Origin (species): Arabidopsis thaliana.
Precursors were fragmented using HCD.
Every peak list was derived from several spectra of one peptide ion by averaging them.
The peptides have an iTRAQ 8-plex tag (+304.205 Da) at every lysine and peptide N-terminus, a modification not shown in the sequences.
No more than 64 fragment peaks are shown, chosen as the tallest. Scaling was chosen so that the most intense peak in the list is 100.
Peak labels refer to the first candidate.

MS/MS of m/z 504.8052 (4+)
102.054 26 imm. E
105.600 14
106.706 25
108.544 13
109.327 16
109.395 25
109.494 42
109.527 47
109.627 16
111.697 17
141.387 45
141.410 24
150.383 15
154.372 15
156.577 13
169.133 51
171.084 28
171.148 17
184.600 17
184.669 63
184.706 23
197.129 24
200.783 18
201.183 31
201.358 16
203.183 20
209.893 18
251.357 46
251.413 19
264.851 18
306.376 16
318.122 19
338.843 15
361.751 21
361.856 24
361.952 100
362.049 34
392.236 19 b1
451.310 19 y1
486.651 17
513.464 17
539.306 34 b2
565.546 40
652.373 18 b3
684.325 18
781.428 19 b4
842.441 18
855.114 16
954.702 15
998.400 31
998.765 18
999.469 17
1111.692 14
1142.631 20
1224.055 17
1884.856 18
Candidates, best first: {"SFLEPVIGFLASK": "90%"}
Mods: only the fixed ones
Elemental formula: C82[13C]14H154N20[15N]2O24
Monoisotopic mass: 2015.1917 Da
Share of listed intensity explained: 10%
Source protein: Glucan endo-1,3-beta-glucosidase, acidic isoform (BG2, P33157)
Protein positions: 180-192
Protein's organism: Arabidopsis thaliana
Residues whose order the peaks leave open: P5-S12